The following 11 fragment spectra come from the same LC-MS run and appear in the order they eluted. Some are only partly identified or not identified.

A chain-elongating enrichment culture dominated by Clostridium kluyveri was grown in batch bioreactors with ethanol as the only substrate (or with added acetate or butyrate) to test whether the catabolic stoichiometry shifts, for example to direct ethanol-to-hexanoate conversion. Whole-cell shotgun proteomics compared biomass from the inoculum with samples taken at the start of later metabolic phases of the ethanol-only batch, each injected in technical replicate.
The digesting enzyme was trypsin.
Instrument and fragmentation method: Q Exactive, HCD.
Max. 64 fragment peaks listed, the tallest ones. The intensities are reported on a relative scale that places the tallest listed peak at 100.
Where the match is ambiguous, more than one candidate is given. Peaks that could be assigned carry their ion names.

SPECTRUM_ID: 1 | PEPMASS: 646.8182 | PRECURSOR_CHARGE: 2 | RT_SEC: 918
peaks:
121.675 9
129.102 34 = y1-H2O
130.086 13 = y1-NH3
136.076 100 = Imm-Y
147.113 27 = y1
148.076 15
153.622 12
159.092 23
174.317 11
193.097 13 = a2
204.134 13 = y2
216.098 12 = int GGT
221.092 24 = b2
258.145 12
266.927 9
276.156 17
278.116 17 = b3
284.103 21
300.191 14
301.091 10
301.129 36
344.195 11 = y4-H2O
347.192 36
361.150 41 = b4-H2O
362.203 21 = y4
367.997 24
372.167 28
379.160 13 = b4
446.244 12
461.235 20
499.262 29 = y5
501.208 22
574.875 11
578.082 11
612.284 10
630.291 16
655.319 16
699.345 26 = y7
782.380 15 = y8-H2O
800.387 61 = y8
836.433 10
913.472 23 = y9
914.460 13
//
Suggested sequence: YGGTITAEHGTGK as its M+1 isotope 99%

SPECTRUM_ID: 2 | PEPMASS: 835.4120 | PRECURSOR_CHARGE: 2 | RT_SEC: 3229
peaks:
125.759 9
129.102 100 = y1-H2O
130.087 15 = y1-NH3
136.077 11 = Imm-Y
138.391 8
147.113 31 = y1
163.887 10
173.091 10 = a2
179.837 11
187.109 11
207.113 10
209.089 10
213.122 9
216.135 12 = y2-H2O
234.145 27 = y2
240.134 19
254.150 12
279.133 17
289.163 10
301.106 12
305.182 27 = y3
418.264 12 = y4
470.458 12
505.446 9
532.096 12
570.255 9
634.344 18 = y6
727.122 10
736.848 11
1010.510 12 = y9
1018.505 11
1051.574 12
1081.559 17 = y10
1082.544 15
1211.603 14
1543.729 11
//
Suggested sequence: EAEKEANYVSELASK as its M+2 isotope 99%

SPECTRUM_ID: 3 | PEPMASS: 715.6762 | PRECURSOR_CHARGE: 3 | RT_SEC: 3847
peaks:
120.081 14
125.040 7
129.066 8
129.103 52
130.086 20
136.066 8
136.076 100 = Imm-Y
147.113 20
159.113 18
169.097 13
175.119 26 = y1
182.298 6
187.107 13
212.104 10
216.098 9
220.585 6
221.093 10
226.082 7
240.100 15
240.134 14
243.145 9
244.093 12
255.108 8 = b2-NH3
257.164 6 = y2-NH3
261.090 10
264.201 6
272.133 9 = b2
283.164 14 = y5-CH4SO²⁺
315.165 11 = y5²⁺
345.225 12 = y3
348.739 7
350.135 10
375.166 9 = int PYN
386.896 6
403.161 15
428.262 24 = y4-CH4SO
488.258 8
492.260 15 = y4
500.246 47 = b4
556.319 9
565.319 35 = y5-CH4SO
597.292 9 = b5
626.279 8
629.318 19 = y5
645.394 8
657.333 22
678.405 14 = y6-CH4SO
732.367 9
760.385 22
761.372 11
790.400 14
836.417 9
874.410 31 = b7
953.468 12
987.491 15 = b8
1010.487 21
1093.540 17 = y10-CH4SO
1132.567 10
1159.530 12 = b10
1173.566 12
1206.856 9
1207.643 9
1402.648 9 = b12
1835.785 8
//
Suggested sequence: DRVEPYNLGDNEIHM[Oxidation]AVR as its M+1 isotope 95%

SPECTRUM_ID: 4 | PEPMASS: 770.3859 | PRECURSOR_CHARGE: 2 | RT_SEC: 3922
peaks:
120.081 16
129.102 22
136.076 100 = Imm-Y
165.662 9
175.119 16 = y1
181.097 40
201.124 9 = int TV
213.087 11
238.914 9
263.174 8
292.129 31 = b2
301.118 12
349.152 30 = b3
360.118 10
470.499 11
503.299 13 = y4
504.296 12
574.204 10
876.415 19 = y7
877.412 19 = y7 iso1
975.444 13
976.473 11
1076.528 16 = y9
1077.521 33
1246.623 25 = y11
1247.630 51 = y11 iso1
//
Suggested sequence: YQGLTVEEDTNLR as its M+2 isotope 99%

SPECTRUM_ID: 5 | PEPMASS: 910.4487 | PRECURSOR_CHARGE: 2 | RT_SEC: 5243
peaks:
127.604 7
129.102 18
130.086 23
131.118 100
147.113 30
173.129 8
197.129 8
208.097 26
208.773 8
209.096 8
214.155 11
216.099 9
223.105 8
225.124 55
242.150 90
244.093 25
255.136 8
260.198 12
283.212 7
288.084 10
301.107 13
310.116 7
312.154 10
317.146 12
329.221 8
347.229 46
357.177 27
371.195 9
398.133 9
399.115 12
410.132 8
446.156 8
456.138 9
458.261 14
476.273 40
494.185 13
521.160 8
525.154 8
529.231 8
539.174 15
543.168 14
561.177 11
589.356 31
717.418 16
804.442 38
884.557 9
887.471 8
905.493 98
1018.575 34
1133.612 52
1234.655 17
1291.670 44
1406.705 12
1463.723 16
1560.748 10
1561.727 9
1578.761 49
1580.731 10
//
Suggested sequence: unassigned

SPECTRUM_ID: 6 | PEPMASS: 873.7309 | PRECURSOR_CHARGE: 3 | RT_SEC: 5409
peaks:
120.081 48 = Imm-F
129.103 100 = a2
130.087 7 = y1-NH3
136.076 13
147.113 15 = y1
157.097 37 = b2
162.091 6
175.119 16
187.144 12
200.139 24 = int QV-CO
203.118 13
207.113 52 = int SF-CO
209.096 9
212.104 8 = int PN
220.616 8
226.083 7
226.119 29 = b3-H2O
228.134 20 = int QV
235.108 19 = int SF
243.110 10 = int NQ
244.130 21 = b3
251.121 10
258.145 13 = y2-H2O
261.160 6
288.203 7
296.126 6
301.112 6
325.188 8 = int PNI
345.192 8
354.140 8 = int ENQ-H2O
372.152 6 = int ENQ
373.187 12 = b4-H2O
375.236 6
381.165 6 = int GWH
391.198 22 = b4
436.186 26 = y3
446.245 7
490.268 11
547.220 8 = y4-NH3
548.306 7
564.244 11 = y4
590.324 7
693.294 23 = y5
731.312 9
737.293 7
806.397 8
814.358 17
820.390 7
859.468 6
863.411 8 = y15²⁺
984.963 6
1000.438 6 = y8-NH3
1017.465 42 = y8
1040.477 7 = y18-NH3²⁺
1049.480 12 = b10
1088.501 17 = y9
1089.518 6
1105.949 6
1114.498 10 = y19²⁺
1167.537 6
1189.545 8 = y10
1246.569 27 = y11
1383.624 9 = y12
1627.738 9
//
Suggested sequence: GVSFMENQVGWHGTAPNIEQC[Carbamidomethyl]EK as its M+1 isotope 98%

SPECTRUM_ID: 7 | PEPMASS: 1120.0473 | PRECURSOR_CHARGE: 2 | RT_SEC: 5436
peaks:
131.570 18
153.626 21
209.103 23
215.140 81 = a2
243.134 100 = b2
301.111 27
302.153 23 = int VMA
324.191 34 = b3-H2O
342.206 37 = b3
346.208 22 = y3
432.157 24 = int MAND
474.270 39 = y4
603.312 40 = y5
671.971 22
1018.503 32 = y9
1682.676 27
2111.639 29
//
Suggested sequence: EIVMANDMTITNSTIEQAQK as its M+2 isotope 90%

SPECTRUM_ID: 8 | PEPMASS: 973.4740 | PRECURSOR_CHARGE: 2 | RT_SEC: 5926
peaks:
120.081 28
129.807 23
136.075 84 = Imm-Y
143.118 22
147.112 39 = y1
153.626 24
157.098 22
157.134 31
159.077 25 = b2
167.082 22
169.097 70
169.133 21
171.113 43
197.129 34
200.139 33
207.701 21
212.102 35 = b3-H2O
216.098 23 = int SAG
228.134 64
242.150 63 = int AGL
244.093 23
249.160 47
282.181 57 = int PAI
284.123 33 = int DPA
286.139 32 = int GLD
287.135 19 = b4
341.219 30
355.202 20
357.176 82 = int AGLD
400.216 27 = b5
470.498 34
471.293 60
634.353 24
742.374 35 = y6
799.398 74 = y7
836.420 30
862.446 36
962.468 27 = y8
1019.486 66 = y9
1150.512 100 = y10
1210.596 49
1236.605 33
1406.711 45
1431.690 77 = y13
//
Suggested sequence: ASAGLDPAIMGYGPYYATK 99%

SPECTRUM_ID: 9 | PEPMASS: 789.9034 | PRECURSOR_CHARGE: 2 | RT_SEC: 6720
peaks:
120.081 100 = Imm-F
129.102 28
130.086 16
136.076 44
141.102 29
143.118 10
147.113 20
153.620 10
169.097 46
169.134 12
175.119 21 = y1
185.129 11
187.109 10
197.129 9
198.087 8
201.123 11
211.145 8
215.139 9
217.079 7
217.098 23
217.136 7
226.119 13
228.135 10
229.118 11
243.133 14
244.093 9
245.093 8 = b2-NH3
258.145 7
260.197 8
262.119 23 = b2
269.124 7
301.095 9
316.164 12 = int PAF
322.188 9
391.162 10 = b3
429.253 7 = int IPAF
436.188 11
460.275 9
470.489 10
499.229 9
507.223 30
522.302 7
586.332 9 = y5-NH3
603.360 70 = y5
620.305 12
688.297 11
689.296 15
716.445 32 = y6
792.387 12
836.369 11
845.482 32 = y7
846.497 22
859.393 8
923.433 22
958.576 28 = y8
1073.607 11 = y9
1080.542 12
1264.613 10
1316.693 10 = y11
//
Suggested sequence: FNENDLEIPAFLR as its M+1 isotope 99%

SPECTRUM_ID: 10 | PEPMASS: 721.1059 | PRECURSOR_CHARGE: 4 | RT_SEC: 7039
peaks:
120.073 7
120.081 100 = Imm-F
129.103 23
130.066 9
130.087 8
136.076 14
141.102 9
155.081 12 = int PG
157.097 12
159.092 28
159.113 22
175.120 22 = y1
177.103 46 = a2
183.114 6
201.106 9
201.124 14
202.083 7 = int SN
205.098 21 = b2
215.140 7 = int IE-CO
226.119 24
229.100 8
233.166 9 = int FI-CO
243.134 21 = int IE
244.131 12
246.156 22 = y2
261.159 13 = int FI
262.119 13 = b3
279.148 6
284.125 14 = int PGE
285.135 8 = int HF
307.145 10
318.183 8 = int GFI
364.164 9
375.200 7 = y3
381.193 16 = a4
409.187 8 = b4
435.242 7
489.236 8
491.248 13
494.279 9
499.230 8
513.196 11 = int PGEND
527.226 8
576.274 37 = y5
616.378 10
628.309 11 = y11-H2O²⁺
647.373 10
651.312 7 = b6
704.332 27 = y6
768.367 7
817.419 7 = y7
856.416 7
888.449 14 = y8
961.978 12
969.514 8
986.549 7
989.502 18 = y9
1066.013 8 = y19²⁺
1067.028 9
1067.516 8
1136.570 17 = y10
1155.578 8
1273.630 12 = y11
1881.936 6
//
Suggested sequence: GFGFIEVPGENDVFVHFTAIQSNEAR as its M+1 isotope 99%

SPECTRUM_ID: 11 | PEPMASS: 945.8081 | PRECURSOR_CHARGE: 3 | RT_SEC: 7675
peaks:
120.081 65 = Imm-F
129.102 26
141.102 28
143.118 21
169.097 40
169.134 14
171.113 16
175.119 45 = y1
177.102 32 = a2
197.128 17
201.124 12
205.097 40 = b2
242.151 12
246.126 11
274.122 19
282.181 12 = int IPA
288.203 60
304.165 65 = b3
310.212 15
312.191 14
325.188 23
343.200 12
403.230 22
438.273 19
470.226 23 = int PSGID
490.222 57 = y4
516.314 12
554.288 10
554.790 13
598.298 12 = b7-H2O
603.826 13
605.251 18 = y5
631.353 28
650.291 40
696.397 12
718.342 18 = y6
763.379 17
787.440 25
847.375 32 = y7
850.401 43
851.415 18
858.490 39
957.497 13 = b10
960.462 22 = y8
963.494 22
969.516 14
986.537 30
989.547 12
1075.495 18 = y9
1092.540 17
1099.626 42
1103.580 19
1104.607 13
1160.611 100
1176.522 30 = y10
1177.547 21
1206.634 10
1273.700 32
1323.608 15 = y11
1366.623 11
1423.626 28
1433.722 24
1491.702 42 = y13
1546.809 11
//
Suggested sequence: GFVAPSGIDLIC[Carbamidomethyl]IPAFTDIEIDGEER as its M+1 isotope 99%